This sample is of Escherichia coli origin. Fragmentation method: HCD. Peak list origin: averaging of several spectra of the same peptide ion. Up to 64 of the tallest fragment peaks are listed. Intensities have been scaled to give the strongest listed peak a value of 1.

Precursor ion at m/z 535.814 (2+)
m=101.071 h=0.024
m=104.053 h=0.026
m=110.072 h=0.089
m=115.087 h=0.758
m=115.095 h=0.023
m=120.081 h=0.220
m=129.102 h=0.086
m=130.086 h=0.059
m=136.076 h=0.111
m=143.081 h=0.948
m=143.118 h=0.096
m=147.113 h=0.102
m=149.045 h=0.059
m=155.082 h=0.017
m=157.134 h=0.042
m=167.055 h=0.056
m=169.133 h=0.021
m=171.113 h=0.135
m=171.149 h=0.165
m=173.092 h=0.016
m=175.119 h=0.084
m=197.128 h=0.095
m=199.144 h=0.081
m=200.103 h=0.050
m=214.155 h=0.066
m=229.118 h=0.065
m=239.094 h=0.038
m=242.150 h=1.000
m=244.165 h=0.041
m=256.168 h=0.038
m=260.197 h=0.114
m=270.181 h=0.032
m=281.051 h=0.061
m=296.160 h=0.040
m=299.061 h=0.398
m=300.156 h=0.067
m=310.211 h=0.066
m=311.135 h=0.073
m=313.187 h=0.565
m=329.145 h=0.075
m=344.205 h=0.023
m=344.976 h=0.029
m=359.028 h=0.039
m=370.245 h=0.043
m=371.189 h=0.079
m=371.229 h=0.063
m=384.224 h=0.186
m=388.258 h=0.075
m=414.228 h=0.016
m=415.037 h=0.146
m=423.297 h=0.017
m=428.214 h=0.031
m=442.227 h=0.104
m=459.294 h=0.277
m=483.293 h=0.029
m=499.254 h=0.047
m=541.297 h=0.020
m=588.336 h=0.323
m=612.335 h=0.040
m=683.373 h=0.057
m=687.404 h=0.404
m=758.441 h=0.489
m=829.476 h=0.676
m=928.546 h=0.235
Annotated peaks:
  147.113 y1
  260.197 y2
  388.258 y3
  459.294 y4
  588.336 y5
  687.404 y6
  344.205 y6++
  758.441 y7
  829.476 y8
  928.546 y9
  143.081 b1
  242.150 b2
  313.187 b3
  384.224 b4
  483.293 b5
  612.335 b6
  683.373 b7
  129.102 y1-H2O
  130.086 y1-NH3
  370.245 y3-H2O
  371.229 y3-NH3
  115.087 a1
  214.155 a2
  143.118 internal VA-CO
  171.113 internal VA
  200.103 internal AQ
  229.118 internal VE
  300.156 internal AVE
  311.135 internal EAQ-H2O
  329.145 internal EAQ
  371.189 internal AAVE
  428.214 internal VEAQ
  442.227 internal EAQL
  101.071 imm(Q)
Likeliest peptide: (carb)-VVAAVEAQLK (near certain, 99%)
Molecular formula: C47H83N13O15 | Calculated monoisotopic mass: 1069.6132 Da | Share of listed intensity explained: 78% | Protein match: 4-aminobutyrate aminotransferase GabT (gabT, P22256) | Order not fixed by the main ion series: none